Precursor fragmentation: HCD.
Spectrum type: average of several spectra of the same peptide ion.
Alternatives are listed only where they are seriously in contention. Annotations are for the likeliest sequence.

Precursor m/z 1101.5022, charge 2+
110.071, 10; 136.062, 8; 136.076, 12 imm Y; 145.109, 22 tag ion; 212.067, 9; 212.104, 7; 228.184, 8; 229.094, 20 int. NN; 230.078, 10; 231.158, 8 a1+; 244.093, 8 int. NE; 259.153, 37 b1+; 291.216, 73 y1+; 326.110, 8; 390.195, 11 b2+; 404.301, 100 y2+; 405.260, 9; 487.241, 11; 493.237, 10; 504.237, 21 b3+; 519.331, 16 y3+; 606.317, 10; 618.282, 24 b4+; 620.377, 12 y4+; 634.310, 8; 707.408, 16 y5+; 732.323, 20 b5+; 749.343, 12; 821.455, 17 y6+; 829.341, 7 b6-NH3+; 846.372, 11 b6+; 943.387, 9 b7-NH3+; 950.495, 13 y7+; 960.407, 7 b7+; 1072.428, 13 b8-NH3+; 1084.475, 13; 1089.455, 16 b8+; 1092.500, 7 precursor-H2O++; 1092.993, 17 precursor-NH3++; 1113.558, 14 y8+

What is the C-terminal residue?
K, that is, lysine.

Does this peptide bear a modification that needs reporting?
The answer is yes: an iTRAQ 4-plex tag on the N-terminus and an iTRAQ 4-plex tag on K16.

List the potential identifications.
(itraq4)-NMNNNNNEYENSTDLK(itraq4) - very high

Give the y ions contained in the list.
y1, y2, y3, y4, y5, y6, y7 and y8.

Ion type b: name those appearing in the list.
b1, b2, b3, b4, b5, b6, b7 and b8.

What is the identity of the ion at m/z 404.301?
The peak at m/z 404.301 is assigned to y2+, which represents the last 2 residues (LK), charge 1+.